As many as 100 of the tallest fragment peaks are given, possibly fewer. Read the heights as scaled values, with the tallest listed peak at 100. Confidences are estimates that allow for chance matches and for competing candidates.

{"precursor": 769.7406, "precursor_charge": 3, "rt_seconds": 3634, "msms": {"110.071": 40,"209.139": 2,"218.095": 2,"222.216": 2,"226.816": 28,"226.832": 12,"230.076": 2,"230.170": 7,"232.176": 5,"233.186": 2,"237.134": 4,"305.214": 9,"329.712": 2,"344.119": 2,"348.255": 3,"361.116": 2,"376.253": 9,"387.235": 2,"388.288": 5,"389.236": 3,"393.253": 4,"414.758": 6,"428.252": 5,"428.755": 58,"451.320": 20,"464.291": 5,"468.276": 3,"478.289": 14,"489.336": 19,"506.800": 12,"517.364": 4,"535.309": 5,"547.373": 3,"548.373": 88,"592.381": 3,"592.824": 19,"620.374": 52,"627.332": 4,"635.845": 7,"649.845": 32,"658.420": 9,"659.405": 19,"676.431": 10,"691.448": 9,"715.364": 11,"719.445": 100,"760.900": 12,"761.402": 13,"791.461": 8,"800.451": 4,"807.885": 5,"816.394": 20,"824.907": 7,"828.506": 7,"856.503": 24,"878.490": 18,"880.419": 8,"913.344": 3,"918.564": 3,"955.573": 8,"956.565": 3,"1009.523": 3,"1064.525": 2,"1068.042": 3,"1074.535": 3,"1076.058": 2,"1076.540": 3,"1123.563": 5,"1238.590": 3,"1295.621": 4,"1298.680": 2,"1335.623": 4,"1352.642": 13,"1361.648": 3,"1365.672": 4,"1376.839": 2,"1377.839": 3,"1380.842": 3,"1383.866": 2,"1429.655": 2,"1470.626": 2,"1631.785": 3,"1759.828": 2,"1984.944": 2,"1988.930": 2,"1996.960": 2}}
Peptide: [TMTpro]-ALMVHVGGDNMSDQPK[TMTpro] [very strong, 99%]
Modified residues: a TMTpro tag on the N-terminus and a TMTpro tag on K16
Theoretical neutral mass: 2306.2008 Da
Precursor mass error: -0.4 ppm
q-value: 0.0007
Order not fixed by the main ion series: none
What each peak is:
m/z 451.320: y1
m/z 548.373: y2
m/z 676.431: y3
m/z 791.461: y4
m/z 878.490: y5
m/z 1009.523: y6
m/z 1123.563: y7
m/z 1238.590: y8
m/z 1295.621: y9
m/z 1352.642: y10
m/z 376.253: b1
m/z 489.336: b2
m/z 620.374: b3
m/z 719.445: b4
m/z 856.503: b5
m/z 428.755: b5++
m/z 955.573: b6
m/z 478.289: b6++
m/z 506.800: b7++
m/z 535.309: b8++
m/z 592.824: b9++
m/z 1298.680: b10
m/z 649.845: b10++
m/z 715.364: b11++
m/z 1631.785: b13
m/z 816.394: b13++
m/z 1759.828: b14
m/z 880.419: b14++
m/z 658.420: y3-H2O
m/z 659.405: y3-NH3
m/z 1335.623: y10-NH3
m/z 807.885: b13-NH3++
m/z 348.255: a1
m/z 592.381: a3
m/z 691.448: a4
m/z 828.506: a5
m/z 209.139: internal-VH-CO
m/z 230.076: internal-DN
m/z 237.134: internal-VH
m/z 344.119: internal-GGDN
m/z 361.116: internal-DNM
m/z 110.071: imm H
m/z 305.214: whole tag

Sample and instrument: Digestion of the proteins employed trypsin. Analysis was carried out on Orbitrap Fusion Lumos.